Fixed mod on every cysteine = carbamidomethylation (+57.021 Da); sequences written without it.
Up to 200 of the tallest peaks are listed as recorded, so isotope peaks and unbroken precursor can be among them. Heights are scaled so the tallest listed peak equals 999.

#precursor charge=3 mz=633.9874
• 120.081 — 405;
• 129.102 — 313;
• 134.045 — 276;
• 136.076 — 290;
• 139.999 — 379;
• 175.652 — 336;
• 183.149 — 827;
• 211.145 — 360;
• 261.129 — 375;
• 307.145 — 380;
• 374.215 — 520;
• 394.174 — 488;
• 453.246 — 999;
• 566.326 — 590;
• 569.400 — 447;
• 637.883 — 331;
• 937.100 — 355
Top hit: [+26.0157]-ALNQLQIEDLNDLSCK - tentative, 40%; or none of these - tentative, 60%
Neutral mass: 1898.940 Da
Annotation:
y1-H2O 129.102
a2 183.149
b2 211.145
y2 307.145
y3 394.174
b4 453.246
b5 566.326

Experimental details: Peptides were generated by digestion with trypsin. Instrument used: Q Exactive HF.